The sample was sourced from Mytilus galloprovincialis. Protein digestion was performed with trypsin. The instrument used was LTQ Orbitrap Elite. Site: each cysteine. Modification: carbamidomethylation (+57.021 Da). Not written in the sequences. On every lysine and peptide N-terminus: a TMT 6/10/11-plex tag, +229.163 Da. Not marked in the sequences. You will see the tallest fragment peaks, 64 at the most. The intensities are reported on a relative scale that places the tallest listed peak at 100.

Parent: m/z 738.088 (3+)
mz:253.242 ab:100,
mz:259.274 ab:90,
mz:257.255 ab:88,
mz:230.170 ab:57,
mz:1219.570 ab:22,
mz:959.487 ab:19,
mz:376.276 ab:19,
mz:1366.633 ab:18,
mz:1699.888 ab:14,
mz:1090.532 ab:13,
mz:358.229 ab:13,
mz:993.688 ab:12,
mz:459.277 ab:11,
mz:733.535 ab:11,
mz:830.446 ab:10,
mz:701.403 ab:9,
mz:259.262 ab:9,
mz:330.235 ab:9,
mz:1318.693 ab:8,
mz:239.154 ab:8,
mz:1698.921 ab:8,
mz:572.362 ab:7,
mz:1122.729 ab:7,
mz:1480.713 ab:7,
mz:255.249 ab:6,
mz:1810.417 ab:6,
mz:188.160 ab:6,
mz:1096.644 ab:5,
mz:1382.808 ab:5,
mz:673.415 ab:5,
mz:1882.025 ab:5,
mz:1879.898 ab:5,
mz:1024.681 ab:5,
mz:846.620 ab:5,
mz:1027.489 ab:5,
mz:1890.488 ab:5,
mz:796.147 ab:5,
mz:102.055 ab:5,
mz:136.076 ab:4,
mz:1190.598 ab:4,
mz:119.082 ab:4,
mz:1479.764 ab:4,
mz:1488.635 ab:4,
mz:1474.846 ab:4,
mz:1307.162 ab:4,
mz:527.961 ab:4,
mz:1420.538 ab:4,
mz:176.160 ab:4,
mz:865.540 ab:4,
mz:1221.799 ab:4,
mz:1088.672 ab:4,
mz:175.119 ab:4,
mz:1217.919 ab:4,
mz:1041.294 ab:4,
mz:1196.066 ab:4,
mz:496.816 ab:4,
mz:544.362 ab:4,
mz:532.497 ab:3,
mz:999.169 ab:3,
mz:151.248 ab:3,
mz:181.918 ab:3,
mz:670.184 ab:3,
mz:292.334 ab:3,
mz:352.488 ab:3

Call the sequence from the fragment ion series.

The precursor at m/z 738.088 with charge 3+ has a neutral mass of 2211.242 Da.

With water plus a proton (19.018) as the starting point, the y ladder from the C-terminus reads:
y1 376.276: +357.258 = K(+229.16)
y2 733.535: +357.259 = K(+229.16)
y3 846.620: +113.085 = L/I
y4 993.688: +147.068 = F
y5 1122.729: +129.041 = E
y7 1382.808: +260.079 = perhaps E + M (order unknown)
From the final y ion to the full peptide (MH+): 829.44 = a gap, left open

Beginning at a proton (1.007), read the b ions from the N-terminus:
b1 358.229: +357.222 = Q with the terminal +229.16
b2 459.277: +101.048 = T
b3 572.362: +113.085 = L/I
b4 701.403: +129.041 = E
b5 830.446: +129.043 = E
b6 959.487: +129.041 = E
b7 1090.532: +131.045 = M
b8 1219.570: +129.038 = E
b9 1366.633: +147.063 = F
Subtracting water and the last b ion from MH+: 827.61 = a gap, left open

For the matched peptide, QTLEEEMEFLKK, the calculated mass is 2211.243 Da. Caveat: nothing in these steps tells L from I.

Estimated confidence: confident, 99%
Labelled peaks: 102.06 -> Imm-E | 230.17 -> whole tag | 330.24 -> a1 | 358.23 -> b1 | 376.28 -> y1 | 459.28 -> b2 | 544.36 -> a3 | 572.36 -> b3 | 701.40 -> b4 | 733.54 -> y2 | 830.45 -> b5 | 846.62 -> y3 | 959.49 -> b6 | 993.69 -> y4 | 1090.53 -> b7 | 1122.73 -> y5 | 1219.57 -> b8 | 1366.63 -> b9 | 1382.81 -> y7